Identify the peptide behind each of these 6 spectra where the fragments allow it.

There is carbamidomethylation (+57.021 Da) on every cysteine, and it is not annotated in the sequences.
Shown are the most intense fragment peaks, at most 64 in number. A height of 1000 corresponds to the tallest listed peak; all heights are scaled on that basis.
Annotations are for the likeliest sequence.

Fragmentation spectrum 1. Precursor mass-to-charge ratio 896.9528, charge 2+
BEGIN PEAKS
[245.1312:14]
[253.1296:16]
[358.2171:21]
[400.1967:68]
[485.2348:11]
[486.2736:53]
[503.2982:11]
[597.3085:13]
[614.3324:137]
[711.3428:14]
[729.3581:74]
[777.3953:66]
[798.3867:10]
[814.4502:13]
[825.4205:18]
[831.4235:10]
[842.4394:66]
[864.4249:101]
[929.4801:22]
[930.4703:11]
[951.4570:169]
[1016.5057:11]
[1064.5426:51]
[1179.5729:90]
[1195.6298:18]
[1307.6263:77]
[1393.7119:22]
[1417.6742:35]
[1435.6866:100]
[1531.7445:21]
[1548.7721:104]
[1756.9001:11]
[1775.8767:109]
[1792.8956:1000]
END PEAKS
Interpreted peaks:
253.1296: y2 +PH
400.1967: y3 +F
777.3953: y5 +YK[hydroxyisobutyryl]
864.4249: y6 +S
951.4570: y7 +S
1064.5426: y8 +L
1307.6263: y10 +QD
1435.6866: y11 +Q
1548.7721: y12 +L
831.4235: y13 2+ +L
245.1312: b2 +ML
358.2171: b3 +L
486.2736: b4 +Q
614.3324: b5 +Q
729.3581: b6 +D
842.4394: b7 +L
929.4801: b8 +S
1016.5057: b9 +S
1179.5729: b10 +Y
1393.7119: b11 +K[hydroxyisobutyryl]
1417.6742: y11-H2O
1531.7445: y12-NH3
597.3085: b5-NH3
711.3428: b6-H2O
825.4205: b7-NH3
814.4502: a7
1792.8956: parent
485.2348: internal-LQQD
Possible peptides:
1. MLLQQDLSSYK[hydroxyisobutyryl]FPH: 0.90
PTMs: hydroxyisobutyrylation on K11
Chemical formula: C82H125N19O24S
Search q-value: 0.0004
Cleavage: one end was not made by the enzyme

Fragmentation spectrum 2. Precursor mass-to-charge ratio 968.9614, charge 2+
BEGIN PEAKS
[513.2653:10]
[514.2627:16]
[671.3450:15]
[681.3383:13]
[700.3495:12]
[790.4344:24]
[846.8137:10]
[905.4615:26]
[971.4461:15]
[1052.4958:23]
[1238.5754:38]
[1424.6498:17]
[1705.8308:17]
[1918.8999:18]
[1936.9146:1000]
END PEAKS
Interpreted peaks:
790.4344: y7
905.4615: y8 +N[Deamidated]
1052.4958: y9 +M[Oxidation]
1238.5754: y10 +W
1424.6498: y11 +W
1705.8308: y14 +PAL
513.2653: b6
681.3383: b7-H2O
1936.9146: parent
Possible peptides:
1. SSGPALWWM[Oxidation]N[Deamidated]GSGK[Lactyl]EIK: 0.40

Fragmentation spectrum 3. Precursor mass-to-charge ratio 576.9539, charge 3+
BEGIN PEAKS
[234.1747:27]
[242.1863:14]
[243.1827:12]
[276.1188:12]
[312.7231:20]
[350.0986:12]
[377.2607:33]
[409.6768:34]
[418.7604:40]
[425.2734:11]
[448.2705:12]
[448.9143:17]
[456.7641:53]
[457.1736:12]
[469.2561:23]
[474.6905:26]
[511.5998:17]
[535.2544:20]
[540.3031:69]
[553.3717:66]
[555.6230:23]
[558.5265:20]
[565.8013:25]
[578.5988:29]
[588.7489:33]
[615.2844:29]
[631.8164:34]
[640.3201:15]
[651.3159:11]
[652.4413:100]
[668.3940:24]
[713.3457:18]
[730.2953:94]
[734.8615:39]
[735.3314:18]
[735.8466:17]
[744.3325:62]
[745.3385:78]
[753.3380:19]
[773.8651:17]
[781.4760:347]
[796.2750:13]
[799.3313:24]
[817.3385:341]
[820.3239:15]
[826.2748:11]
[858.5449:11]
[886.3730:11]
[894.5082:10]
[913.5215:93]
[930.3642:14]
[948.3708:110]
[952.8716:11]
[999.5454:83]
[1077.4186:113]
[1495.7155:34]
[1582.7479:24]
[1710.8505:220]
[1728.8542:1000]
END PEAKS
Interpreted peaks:
615.2844: y5
730.2953: y6 +D
817.3385: y7 +S
948.3708: y8 +M
474.6905: y8 2+
1077.4186: y9 +E
588.7489: y10 2+ +V
744.3325: y12 2+ +PK[hydroxyisobutyryl]
242.1863: b2 +KI
553.3717: b4 +PK[hydroxyisobutyryl]
652.4413: b5 +V
781.4760: b6 +E
456.7641: b7 2+ +M
999.5454: b8 +S
1495.7155: b12
1582.7479: b13 +S
753.3380: y7-CH4SO
799.3313: y7-H2O
930.3642: y8-H2O
735.3314: y12-H2O 2+
894.5082: b7-H2O
555.6230: parent-CH4SO 3+
1728.8542: parent
350.0986: internal-SDM[Oxidation]
425.2734: internal-IPK[hydroxyisobutyryl]
540.3031: internal-PK[hydroxyisobutyryl]VE
Possible peptides:
1. KIPK[hydroxyisobutyryl]VEMSDM[Oxidation]SFSK: 0.85
PTMs: hydroxyisobutyrylation on K4 and oxidation on M10
Chemical formula: C75H125N17O25S2
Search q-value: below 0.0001

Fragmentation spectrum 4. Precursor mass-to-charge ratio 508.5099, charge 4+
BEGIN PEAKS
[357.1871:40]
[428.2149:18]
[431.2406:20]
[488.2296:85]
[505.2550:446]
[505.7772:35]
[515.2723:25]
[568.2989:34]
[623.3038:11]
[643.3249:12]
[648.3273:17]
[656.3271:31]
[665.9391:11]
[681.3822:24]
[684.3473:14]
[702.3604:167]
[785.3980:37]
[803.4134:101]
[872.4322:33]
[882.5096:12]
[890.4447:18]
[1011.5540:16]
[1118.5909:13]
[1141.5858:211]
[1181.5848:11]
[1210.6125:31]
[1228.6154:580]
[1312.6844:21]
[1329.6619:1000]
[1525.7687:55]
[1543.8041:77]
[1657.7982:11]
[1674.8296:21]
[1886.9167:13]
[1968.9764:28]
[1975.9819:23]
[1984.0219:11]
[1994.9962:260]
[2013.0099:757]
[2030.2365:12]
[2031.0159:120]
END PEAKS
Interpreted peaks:
431.2406: y3 +HFK
568.2989: y4 +H
681.3822: y5 +I
505.7772: y8 2+ +ESL
1141.5858: y9 +M
1228.6154: y10 +S
1329.6619: y11 +T
1543.8041: y12 +K[hydroxyisobutyryl]
515.2723: y12 3+
1674.8296: y13 +M
357.1871: b3 +RAE
488.2296: b4 +M
702.3604: b5 +K[hydroxyisobutyryl]
803.4134: b6 +T
890.4447: b7 +S
1210.6125: y10-H2O
656.3271: y11-H2O 2+
1525.7687: y12-H2O
1657.7982: y13-NH3
684.3473: b5-H2O
785.3980: b6-H2O
872.4322: b7-H2O
2031.0159: parent
Possible peptides:
1. RAEMK[hydroxyisobutyryl]TSMESLIHHFK: 0.90
PTMs: hydroxyisobutyrylation on K5
Chemical formula: C88H143N25O26S2
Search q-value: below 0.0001

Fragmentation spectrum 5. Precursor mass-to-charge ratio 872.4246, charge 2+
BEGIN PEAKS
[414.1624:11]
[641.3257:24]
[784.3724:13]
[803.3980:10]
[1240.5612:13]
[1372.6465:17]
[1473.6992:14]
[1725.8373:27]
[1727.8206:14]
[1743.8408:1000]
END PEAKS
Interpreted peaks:
641.3257: y5
1372.6465: y11
1473.6992: y12 +T
1240.5612: b11
1743.8408: parent
Possible peptides:
1. AAQTSDSEK[Lactyl]IHLDEK: 0.35

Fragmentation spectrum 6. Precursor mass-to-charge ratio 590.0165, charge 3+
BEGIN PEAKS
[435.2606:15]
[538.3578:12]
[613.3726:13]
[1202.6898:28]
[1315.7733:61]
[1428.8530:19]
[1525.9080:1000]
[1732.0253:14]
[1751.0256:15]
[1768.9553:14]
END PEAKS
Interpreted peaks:
613.3726: y5
1202.6898: y9
1315.7733: y10 +I
1428.8530: y11 +I
1525.9080: y12 +P
435.2606: b4-H2O
538.3578: internal-PIIK[hydroxyisobutyryl]
Possible peptides:
1. EIPIIK[hydroxyisobutyryl]FDLNKPVR: 0.35

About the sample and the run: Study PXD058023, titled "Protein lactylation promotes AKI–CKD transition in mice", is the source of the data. The sample was sourced from Mus musculus. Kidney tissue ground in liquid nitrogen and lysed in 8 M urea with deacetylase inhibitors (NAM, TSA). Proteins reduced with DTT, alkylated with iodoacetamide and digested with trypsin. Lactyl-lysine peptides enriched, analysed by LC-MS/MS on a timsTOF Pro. Protease: trypsin. Mass spectrometer: timsTOF Pro. Fragment peaks have been charge-reduced to 1+ wherever their charge could be determined.